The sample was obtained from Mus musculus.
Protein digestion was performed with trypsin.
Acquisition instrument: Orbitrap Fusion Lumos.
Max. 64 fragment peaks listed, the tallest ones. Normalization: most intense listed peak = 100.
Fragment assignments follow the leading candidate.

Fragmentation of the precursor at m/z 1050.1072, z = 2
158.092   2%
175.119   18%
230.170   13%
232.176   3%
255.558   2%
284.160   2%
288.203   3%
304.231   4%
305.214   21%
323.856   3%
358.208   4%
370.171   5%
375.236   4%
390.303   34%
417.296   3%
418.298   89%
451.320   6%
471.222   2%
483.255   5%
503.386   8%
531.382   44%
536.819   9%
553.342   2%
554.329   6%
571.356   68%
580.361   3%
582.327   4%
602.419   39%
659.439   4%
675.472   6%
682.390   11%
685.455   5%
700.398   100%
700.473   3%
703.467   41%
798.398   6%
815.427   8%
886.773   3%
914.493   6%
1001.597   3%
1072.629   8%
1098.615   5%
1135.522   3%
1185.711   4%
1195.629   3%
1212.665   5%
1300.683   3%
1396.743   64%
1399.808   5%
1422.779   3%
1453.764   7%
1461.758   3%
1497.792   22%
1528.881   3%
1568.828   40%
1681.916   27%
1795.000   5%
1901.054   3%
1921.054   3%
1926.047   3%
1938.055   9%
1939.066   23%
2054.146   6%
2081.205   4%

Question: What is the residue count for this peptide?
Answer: Its length is 17 residues.

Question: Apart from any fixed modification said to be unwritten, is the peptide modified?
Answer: Reportable modification: yes; a TMTpro tag on the N-terminus.

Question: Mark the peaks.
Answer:
y(1)	175.119
y(2)	288.203
y(3)	375.236
y(5)	571.356
y(6)	700.398
y(7)	815.427
y(8)	914.493
y(10)	1098.615
y(11)	1212.665
y(13)	1396.743
y(14)	1497.792
y(15)	1568.828
y(16)	1681.916
b(1)	418.298
b(2)	531.382
b(3)	602.419
b(4)	703.467
b(7)	1001.597
b(8)	1072.629
b(9)	1185.711
b(11)	1399.808
y(1)-NH3	158.092
y(3)-NH3	358.208
y(5)-H2O	553.342
y(5)-NH3	554.329
y(6)-H2O	682.390
y(7)-NH3	798.398
y(11)-NH3	1195.629
b(4)-H2O	685.455
a(1)	390.303
a(2)	503.386
a(4)	675.472
internal-PVS	284.160
internal-PSNA	370.171
internal-PSNAL	483.255
internal-PSNALV	582.327
cleaved tag	305.214

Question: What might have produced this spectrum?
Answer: {"[TMTpro]-LIATPSNALVDEPVSIR": "confident"}

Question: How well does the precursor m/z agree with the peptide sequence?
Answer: Since the calculated m/z is 1050.1052, the error works out to +1.9 ppm.

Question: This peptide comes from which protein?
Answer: Acyl-coenzyme A amino acid N-acyltransferase 1 (Acnat1, A2AKK5), residues 5 to 21 (shared; other genes: 1).

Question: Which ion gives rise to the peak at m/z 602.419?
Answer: At m/z 602.419: b(3), corresponding to the first 3 residues (LIA), charge 1+.